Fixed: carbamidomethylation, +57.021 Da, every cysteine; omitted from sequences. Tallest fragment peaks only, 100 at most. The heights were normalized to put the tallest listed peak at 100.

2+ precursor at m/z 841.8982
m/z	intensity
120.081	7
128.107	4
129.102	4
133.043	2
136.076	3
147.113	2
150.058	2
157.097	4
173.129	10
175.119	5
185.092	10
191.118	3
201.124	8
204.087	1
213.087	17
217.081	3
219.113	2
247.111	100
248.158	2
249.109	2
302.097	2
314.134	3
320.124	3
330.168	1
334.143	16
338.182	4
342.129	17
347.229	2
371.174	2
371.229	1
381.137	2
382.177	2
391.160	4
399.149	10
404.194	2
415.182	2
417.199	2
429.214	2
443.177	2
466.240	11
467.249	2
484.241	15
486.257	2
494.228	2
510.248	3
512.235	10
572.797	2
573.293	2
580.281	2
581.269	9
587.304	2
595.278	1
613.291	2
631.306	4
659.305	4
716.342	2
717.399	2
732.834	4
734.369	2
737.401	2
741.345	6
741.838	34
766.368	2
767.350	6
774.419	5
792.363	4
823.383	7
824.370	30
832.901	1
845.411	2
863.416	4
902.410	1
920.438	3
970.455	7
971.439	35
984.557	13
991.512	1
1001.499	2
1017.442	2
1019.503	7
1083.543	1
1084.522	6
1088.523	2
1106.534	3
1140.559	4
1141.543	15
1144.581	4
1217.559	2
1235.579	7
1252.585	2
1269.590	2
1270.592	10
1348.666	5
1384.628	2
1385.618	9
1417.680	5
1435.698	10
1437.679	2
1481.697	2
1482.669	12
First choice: VTPDEGLFGWN(+0.98)QYR
Match confidence: good, 95%
Alternatives: none in contention
PTMs: deamidation on N11; Chemical formula: C77H107N19O24; Theoretical neutral mass: 1681.7736 Da; Matched intensity: 44%; Bond coverage: 13 of 13; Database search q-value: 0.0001; Taxon: Psylliodes chrysocephalus
Fragment annotation: immonium F = 120.081; immonium Y = 136.076; a2 = 173.129; y1 = 175.119; b2 = 201.124; int(DEG) = 302.097; int(TPD) = 314.134; y2 = 338.182; int(PDE) = 342.129; int(PDEG) = 399.149; int(DEGL) = 415.182; int(TPDE) = 443.177; y3 = 466.240; int(PDEGL) = 512.235; y4 = 581.269; int(PDEGLF) = 659.305; y12-18^2 = 732.834; y12^2 = 741.838; y5 = 767.350; y13^2 = 792.363; y6 = 824.370; y7 = 971.439; y8 = 1084.522; y9 = 1141.543; b11 = 1217.559; y10-18 = 1252.585; y10 = 1270.592; y11 = 1385.618; y12 = 1482.669

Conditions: This sample is of Psylliodes chrysocephalus origin. Sample details: material: whole body, adult females (pool of 4). Cleaved with trypsin. MS/MS on Q Exactive, fragmentation by HCD.